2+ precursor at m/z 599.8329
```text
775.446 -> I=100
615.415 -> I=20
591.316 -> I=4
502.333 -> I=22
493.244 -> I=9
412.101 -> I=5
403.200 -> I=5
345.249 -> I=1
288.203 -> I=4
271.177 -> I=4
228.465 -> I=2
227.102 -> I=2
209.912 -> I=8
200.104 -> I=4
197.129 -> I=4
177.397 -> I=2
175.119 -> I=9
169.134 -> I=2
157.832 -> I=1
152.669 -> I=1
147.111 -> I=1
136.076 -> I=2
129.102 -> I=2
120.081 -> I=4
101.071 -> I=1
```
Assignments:
- imm(Q), 101.071
- y1, 175.119
- a2, 197.129
- int(AQ), 200.104
- y2-17, 271.177
- y2, 288.203
- y4, 502.333
- p-17^2, 591.316
- y5, 615.415
- y6, 775.446
Candidate sequences: {"[Gln->pyro-Glu]-QIAQC[Carbamidomethyl]LTLLR": 0.99}
PTMs: cyclisation to pyroglutamate on the N-terminus and carbamidomethylation on C5
Theoretical neutral mass: 1197.6540 Da
Intensity explained: 78%
Bonds covered: 5 of 9
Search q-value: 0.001
Protein: Uncharacterized protein (CHLRE_06g259850v5, A8HXM1)
Residues: 98-107
Order taken from the database: Q1-Q4, T7-L8

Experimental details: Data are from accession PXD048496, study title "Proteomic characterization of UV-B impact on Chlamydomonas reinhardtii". The specimen is from Chlamydomonas reinhardtii. Experimental condition: material: cells, membrane-enriched pellet; treatment: UV-B; time: 16 h; medium: High Salt Medium. Peptides were generated by digestion with trypsin. These spectra were measured on Q Exactive HF.